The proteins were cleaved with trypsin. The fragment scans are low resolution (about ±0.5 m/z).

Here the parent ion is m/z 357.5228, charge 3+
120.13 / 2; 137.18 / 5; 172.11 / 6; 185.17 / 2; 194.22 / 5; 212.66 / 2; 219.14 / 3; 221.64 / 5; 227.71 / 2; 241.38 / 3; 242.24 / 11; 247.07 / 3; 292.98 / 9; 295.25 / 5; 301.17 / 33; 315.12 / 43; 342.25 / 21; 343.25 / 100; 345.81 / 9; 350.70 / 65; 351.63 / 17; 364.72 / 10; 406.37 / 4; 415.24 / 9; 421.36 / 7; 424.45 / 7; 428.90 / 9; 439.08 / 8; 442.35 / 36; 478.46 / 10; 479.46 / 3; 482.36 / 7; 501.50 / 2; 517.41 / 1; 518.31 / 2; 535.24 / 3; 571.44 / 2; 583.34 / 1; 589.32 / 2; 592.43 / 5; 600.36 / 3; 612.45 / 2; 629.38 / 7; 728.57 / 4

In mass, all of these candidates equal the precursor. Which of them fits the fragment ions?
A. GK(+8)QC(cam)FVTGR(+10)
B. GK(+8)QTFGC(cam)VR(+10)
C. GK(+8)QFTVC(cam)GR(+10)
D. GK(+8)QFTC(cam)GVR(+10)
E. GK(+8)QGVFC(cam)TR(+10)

A; GK(+8)QC(cam)FVTGR(+10). A count of matched b and y ions gives 17 for A, 4 for B, 7 for C, 5 for D and 4 for E.

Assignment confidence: 99%
Fragment assignments:
120.13,imm F
185.17,y1
194.22,b2
221.64,y4^2
242.24,y2
295.25,y5^2
315.12,b5^2
343.25,y3
364.72,b6^2
406.37,b7-18^2
415.24,b7^2
439.08,y7^2
442.35,y4
482.36,b4
629.38,b5
728.57,b6